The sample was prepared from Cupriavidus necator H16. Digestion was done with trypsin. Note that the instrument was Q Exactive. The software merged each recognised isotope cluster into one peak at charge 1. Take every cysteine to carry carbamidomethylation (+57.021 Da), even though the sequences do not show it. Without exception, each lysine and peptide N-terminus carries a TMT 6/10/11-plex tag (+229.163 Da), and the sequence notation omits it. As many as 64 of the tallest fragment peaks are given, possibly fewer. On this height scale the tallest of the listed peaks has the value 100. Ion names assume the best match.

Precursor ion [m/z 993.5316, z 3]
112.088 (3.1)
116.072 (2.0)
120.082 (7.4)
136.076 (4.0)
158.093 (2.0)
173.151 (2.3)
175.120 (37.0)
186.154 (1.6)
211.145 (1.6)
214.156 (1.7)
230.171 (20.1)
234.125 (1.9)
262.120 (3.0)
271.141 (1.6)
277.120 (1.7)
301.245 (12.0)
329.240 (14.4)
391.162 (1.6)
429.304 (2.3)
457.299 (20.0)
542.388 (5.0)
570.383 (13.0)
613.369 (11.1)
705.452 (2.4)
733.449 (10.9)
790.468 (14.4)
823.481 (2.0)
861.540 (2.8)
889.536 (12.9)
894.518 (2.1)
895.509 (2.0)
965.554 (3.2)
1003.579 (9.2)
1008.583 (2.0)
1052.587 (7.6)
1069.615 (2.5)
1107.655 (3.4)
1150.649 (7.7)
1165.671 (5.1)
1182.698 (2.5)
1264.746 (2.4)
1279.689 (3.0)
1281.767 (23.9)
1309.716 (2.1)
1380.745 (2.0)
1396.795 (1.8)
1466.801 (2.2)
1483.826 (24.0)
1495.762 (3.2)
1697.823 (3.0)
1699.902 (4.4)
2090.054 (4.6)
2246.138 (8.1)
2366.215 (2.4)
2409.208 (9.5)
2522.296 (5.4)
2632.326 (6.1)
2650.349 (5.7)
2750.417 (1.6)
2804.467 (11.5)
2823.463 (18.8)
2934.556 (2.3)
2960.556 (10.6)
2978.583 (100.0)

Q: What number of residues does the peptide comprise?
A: Its length is 25 residues.

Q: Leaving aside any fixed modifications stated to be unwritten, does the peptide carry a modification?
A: The answer is no.

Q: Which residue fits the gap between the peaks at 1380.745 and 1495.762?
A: The gap equals 115.017 and corresponds to aspartate (D), which has a residue mass of 115.027.

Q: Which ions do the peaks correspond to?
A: 175.120 y1; 613.369 y5; 1069.615 y10; 1182.698 y11; 1281.767 y12; 1396.795 y13; 1483.826 y14; 1699.902 y16; 2090.054 y19; 2246.138 y21; 2409.208 y22; 2522.296 y23; 2650.349 y24; 329.240 b1; 457.299 b2; 570.383 b3; 733.449 b4; 790.468 b5; 889.536 b6; 1003.579 b7; 1150.649 b8; 1279.689 b9; 1380.745 b10; 1495.762 b11; 1697.823 b13; 2366.215 b20; 2804.467 b24; 158.093 y1-NH3; 823.481 y7-NH3; 894.518 y8-NH3; 965.554 y9-NH3; 1052.587 y10-NH3; 1165.671 y11-NH3; 1264.746 y12-NH3; 1466.801 y14-NH3; 2632.326 y24-H2O; 301.245 a1; 429.304 a2; 542.388 a3; 705.452 a4; 861.540 a6; 2978.583 parent; 211.145 internal PL; 234.125 internal NF-CO; 262.120 internal NF; 271.141 internal GVN; 277.120 internal FE; 391.162 internal NFE; 112.088 imm(R-NH3); 120.082 imm(F); 136.076 imm(Y); 230.171 tag ion

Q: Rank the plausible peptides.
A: VQLYGVNFETDSDVLSAAARPLLDR
Confidence: very strong
Other candidates: none